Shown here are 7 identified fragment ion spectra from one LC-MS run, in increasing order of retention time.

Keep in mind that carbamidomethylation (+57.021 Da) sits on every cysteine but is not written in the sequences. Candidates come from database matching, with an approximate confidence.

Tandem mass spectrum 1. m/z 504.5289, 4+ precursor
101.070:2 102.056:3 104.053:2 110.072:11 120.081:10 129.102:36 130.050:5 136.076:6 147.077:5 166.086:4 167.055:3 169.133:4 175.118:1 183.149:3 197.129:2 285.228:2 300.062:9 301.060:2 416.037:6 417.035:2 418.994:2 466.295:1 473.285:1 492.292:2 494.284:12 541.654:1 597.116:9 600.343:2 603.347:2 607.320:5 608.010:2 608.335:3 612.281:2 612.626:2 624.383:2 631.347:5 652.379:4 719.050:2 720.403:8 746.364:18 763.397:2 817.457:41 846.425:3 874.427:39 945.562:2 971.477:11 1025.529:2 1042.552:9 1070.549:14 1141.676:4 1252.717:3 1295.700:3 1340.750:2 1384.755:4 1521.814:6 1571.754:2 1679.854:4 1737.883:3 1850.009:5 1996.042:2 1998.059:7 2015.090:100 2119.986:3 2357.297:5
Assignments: {"101.070": "Imm-Q", "110.072": "Imm-H", "120.081": "Imm-F", "166.086": "y1", "169.133": "internal PV-CO", "197.129": "internal PV", "473.285": "y8++", "492.292": "y4", "494.284": "b4", "603.347": "a5", "607.320": "y5", "631.347": "b5", "652.379": "internal PLDRAV", "720.403": "y6", "746.364": "b6", "817.457": "y7", "874.427": "b7", "945.562": "y8", "971.477": "b8", "1042.552": "a9", "1070.549": "b9", "1141.676": "y10", "1252.717": "y11-NH3", "1295.700": "b11", "1384.755": "y12", "1521.814": "y13", "1850.009": "b16", "2015.090": "precursor"}
Proposed sequence: SRIHHDQPVKPLDRAVF, probability 99%
Calculated monoisotopic mass: 2014.0861 Da
Explained intensity: 69%
Bonds covered: 11 of 16
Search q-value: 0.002
Observed mass: 2014.086 Da
Order taken from the database: S1-H4, R14-V16

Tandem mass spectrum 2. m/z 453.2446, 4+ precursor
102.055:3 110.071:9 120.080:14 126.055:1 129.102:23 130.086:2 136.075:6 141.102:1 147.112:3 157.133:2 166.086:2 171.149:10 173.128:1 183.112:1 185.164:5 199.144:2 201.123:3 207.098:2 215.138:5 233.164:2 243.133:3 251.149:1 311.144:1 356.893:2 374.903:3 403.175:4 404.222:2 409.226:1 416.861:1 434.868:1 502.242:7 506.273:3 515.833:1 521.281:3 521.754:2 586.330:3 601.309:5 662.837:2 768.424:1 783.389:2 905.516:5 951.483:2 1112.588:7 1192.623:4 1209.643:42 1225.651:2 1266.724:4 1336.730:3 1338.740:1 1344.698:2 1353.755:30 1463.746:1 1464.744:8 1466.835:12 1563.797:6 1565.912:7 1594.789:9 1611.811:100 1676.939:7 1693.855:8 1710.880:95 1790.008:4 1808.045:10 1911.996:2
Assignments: {"120.080": "Imm-F", "166.086": "y1", "171.149": "a2", "199.144": "b2", "403.175": "internal MRD", "502.242": "internal VMRD", "521.281": "y9++", "601.309": "b5", "662.837": "y12++", "1112.588": "y10", "1192.623": "y11-NH3", "1209.643": "y11", "1463.746": "y13-NH3", "1594.789": "y14-NH3", "1611.811": "y14", "1693.855": "y15-NH3", "1710.880": "y15"}
Proposed sequence: VVMRDPASKRSRGFGF, probability 90%
Calculated monoisotopic mass: 1808.9468 Da
Explained intensity: 61%
Bonds covered: 7 of 15
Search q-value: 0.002
Organism: Mus musculus
Observed mass: 1808.949 Da
Order taken from the database: M3-R4, S8-G15

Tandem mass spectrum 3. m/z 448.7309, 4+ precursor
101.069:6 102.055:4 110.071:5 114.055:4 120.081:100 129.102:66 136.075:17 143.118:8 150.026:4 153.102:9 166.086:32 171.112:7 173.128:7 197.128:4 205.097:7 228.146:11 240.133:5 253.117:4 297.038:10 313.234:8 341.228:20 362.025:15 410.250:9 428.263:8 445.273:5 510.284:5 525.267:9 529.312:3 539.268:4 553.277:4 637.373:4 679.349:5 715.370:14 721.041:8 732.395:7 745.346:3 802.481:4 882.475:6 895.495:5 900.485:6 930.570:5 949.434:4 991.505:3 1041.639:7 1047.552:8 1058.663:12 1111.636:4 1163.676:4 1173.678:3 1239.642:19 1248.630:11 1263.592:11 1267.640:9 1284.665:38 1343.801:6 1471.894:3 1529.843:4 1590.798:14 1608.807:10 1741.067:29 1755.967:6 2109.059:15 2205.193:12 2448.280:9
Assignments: {"102.055": "Imm-E", "120.081": "Imm-F", "136.075": "Imm-Y", "166.086": "y1", "205.097": "internal GF", "228.146": "b2", "253.117": "y2", "313.234": "a3", "341.228": "b3", "410.250": "b4-H2O", "428.263": "b4", "525.267": "y5", "529.312": "b5", "539.268": "y10++", "715.370": "b7", "745.346": "y7", "882.475": "b9-H2O", "900.485": "b9", "949.434": "y9", "1047.552": "b10", "1239.642": "a12", "1263.592": "y12", "1267.640": "b12", "1608.807": "b16-H2O"}
Proposed sequence: RALSTGEKGFGYKGSSF, probability 99%
Calculated monoisotopic mass: 1790.8951 Da
Explained intensity: 46%
Bonds covered: 11 of 16
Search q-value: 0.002
Organism: Mus musculus
Observed mass: 1790.894 Da
Order taken from the database: R1-A2, G6-E7, G11-Y12, K13-S15

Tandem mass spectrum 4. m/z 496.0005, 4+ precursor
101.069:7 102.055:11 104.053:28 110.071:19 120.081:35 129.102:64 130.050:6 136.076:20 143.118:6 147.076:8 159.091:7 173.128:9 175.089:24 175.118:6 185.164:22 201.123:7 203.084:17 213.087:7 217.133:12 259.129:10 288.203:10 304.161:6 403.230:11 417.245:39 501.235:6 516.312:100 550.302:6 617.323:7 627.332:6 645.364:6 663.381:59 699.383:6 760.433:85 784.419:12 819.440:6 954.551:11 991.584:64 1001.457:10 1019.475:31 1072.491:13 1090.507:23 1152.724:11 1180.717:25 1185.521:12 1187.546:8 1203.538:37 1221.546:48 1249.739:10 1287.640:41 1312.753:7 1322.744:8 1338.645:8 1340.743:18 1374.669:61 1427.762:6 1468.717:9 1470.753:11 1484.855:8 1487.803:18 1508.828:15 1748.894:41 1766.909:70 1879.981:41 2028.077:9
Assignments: {"102.055": "Imm-E", "104.053": "Imm-M", "120.081": "Imm-F", "175.089": "a2", "203.084": "b2", "288.203": "y2", "417.245": "y3", "516.312": "y4", "645.364": "y5-H2O", "663.381": "y5", "760.433": "y6", "1203.538": "b12-H2O", "1221.546": "b12"}
Proposed sequence: MAGSSRKEAESSPFVERL, probability 90%
Calculated monoisotopic mass: 1979.9735 Da
Explained intensity: 37%
Bonds covered: 6 of 17
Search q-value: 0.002
Organism: Mus musculus
Observed mass: 1979.973 Da
Order taken from the database: M1-A2, G3-S12, R17-L18

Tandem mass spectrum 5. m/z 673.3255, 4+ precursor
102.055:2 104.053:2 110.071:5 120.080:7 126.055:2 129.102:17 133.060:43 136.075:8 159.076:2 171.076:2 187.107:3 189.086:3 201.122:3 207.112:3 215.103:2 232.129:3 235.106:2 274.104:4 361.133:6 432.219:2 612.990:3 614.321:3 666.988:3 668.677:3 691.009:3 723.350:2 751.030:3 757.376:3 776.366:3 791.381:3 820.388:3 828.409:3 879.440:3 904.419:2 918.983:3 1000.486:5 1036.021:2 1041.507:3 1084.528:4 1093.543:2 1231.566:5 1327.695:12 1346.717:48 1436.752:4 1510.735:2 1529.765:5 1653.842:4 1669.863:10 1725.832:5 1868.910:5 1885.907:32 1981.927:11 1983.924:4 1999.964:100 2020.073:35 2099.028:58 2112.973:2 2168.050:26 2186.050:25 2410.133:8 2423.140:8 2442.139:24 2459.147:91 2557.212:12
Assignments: {"102.055": "Imm-E", "104.053": "Imm-M", "110.071": "Imm-H", "133.060": "y1", "136.075": "Imm-Y", "159.076": "internal TG", "171.076": "internal ST-H2O", "187.107": "internal VS", "189.086": "internal ST", "207.112": "a2", "215.103": "y2-NH3", "232.129": "y2", "235.106": "b2", "274.104": "internal TGD", "361.133": "internal STGD", "820.388": "b21+++", "879.440": "b14++", "1000.486": "b16++", "1041.507": "b17-NH3++", "1084.528": "b18-H2O++", "1093.543": "b18++", "1529.765": "b12", "1868.910": "b15-NH3", "1885.907": "b15", "1981.927": "b16-H2O", "1999.964": "b16", "2099.028": "b17", "2168.050": "b18-H2O", "2186.050": "b18", "2442.139": "b21-NH3", "2459.147": "b21"}
Proposed sequence: AYLKKNHEEEMRDLQNVSTGDVN, probability 90%
Calculated monoisotopic mass: 2689.2766 Da
Explained intensity: 68%
Bonds covered: 9 of 22
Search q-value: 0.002
Organism: Mus musculus
Observed mass: 2689.273 Da
Order taken from the database: A1-Y2, L3-R12, D13-L14, T19-D21

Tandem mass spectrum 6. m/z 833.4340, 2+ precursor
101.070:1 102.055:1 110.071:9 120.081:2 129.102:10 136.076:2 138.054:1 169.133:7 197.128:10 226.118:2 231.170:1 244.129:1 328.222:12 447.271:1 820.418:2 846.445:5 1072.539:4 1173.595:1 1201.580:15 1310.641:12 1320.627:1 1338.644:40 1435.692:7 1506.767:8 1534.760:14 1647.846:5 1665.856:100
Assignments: {"102.055": "Imm-E", "110.071": "Imm-H", "136.076": "Imm-Y", "169.133": "internal PV-CO", "197.128": "internal PV", "231.170": "y2", "328.222": "y3", "447.271": "y4-H2O", "820.418": "y7", "846.445": "b7", "1072.539": "b9", "1201.580": "b10", "1310.641": "a11", "1320.627": "b11-H2O", "1338.644": "b11", "1435.692": "b12", "1506.767": "a13", "1534.760": "b13", "1665.856": "precursor"}
Proposed sequence: YNELRVAPEEHPVL, probability 90%
Calculated monoisotopic mass: 1664.8522 Da
Explained intensity: 91%
Bonds covered: 6 of 13
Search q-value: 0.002
Observed mass: 1664.853 Da
Order taken from the database: Y1-A7, P8-E9

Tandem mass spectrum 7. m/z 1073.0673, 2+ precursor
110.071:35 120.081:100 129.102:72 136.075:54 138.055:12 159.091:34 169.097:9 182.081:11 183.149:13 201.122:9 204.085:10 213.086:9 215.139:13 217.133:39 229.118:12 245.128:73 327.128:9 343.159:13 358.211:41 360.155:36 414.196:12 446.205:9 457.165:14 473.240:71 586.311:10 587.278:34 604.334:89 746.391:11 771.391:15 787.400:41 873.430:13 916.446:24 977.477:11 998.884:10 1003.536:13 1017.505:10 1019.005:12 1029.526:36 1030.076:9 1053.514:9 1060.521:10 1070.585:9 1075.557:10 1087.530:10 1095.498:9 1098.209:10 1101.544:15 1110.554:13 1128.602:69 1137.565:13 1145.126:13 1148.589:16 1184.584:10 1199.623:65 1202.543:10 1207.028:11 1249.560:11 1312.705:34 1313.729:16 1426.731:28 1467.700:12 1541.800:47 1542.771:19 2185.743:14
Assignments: {"120.081": "Imm-F", "229.118": "y2-H2O", "327.128": "internal NDP", "343.159": "internal IND", "586.311": "y5-H2O", "604.334": "y5", "771.391": "b15++", "787.400": "b8", "916.446": "b9", "1017.505": "y9", "1029.526": "b10", "1128.602": "b11", "1199.623": "b12", "1312.705": "b13", "1426.731": "b14", "1541.800": "b15"}
Proposed sequence: AAICSGKVEIVAINDPFIDL, probability 90%
Calculated monoisotopic mass: 2144.1187 Da
Explained intensity: 39%
Bonds covered: 8 of 19
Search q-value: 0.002
Observed mass: 2144.120 Da
Order taken from the database: A1-V8, P16-L20

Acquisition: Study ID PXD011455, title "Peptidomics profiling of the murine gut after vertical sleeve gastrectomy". Species sampled: Mus musculus. Sample conditions: extract: 80% acetonitrile supernatant, HLB solid phase extraction, reduced and alkylated peptides. There was no protease digestion in this experiment. Instrument | Q Exactive.